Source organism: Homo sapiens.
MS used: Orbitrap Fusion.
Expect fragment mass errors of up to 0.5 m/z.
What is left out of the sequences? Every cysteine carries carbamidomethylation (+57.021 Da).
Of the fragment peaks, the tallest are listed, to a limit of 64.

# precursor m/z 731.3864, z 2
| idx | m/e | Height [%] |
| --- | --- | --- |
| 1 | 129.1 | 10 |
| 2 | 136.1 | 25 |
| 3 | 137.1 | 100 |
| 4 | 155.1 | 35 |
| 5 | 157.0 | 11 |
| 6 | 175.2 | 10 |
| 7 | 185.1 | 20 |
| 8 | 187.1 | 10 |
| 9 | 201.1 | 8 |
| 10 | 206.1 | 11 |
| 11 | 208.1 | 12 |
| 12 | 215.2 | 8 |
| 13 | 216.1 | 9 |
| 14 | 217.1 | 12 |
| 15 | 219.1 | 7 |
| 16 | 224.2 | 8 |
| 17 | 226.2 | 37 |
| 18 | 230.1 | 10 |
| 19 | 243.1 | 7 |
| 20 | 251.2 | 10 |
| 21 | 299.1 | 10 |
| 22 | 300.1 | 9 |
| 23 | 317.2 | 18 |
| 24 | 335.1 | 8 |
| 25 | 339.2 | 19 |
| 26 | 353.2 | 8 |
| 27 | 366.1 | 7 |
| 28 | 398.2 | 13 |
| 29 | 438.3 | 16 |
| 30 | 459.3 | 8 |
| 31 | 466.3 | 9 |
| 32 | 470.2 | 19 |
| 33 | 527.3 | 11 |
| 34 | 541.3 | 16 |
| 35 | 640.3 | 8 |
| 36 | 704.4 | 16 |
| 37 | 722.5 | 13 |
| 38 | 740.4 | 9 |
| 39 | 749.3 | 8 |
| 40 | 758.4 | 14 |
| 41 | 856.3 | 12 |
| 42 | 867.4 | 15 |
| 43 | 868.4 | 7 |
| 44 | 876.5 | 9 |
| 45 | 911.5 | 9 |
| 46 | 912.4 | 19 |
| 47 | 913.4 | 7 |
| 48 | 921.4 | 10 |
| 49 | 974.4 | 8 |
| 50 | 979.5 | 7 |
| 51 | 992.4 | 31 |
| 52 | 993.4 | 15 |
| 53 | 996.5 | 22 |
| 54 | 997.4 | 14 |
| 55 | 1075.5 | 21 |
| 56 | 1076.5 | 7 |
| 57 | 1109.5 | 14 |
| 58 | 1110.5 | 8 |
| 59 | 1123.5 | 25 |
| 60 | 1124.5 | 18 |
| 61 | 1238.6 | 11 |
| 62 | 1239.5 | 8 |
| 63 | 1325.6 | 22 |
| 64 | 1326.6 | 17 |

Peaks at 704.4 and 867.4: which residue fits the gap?
gap=163.0; residue=tyrosine (Y); residue mass=163.1

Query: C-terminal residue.
Residue: lysine (K).

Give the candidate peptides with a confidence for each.
K(+8.01)SEIEYYAMLAK(+8.01)
ID confidence: high

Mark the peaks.
Y immonium 136.1, y1-H2O+ 137.1, y1+ 155.1, b2-H2O+ 206.1, y2-H2O+ 208.1, b2+ 224.2, y2+ 226.2, b3-H2O+ 335.1, y3+ 339.2, b3+ 353.2, a4+ 438.3, b4+ 466.3, y4+ 470.2, y5+ 541.3, y6+ 704.4, p-H2O++ 722.5, b6-H2O+ 740.4, b6+ 758.4, y7+ 867.4, y7+ M+1 868.4, b7+ 921.4, b8-H2O+ 974.4, y8-NH3+ 979.5, b8+ 992.4, b8+ M+1 993.4, y8+ 996.5, y8+ M+1 997.4, y9+ 1109.5, y9+ M+1 1110.5, b9+ 1123.5, b9+ M+1 1124.5, y10+ 1238.6, y10+ M+1 1239.5, y11+ 1325.6, y11+ M+1 1326.6

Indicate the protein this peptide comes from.
Large ribosomal subunit protein eL30 (RPL30, P62888), residues 57 to 68.